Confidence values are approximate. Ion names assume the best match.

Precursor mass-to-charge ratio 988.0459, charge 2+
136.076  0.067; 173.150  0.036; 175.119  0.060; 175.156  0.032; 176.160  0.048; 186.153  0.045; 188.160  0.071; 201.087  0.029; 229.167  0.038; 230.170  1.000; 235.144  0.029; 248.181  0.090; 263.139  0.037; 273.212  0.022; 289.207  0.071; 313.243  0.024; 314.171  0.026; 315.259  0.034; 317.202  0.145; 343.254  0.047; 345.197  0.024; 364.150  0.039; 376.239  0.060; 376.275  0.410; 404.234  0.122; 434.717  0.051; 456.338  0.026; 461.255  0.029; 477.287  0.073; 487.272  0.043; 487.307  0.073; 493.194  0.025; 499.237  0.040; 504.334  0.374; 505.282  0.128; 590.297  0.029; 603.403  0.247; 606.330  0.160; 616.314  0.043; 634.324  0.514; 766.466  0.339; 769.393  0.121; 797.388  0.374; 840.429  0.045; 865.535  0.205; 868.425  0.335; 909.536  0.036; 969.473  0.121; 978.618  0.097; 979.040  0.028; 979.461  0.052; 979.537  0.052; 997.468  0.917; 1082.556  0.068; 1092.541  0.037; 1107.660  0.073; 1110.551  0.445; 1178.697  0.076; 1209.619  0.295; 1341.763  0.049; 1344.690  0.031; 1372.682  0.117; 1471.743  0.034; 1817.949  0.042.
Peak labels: 376.28 = y1 +K[+229.1629], 504.33 = y2 +Q, 603.40 = y3 +V, 766.47 = y4 +Y, 865.54 = y5 +V, 978.62 = y6 +I, 1107.66 = y7 +E, 1178.70 = y8 +A, 1341.76 = y9 +Y, 317.20 = b1 +[+229.1629]-S, 404.23 = b2 +S, 505.28 = b3 +T, 634.32 = b4 +E, 797.39 = b5 +Y, 868.43 = b6 +A, 997.47 = b7 +E, 1110.55 = b8 +I, 1209.62 = b9 +V, 1372.68 = b10 +Y, 1471.74 = b11 +V, 487.31 = y2-NH3, 487.27 = b3-H2O, 616.31 = b4-H2O, 979.46 = b7-H2O, 1092.54 = b8-H2O, 289.21 = a1, 376.24 = a2, 477.29 = a3, 606.33 = a4, 769.39 = a5, 840.43 = a6, 969.47 = a7, 1082.56 = a8, 1344.69 = a10, 979.04 = p-H2O++, 979.54 = p-NH3++, 201.09 = internal AE, 235.14 = internal VY-CO, 263.14 = internal VY, 314.17 = internal AEI, 364.15 = internal EYA, 493.19 = internal EYAE, 136.08 = immonium Y, 230.17 = intact tag
Assignment: [+229.1629]-SSTEYAEIVYVQK[+229.1629]
Chance of being right: 99%
Other candidates: n/a
Modifications: a TMT 6/10/11-plex tag on the N-terminus and a TMT 6/10/11-plex tag on K13
Precursor mass error: +2.9 ppm
Explained intensity: 90%
Bonds covered: 12 of 12
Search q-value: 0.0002
Organism: Drosophila melanogaster
Order taken from the database: none

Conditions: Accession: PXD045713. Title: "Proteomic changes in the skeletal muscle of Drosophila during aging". Organism of origin: Drosophila melanogaster. Conditions of this sample: run type: fraction series; strain: w1118; material: thorax (skeletal muscle), male; mixed conditions: age 1 week and 8 weeks; fraction: 15. Proteins were cut into peptides with trypsin. The instrument in this experiment was Orbitrap Fusion; ions were fragmented by HCD.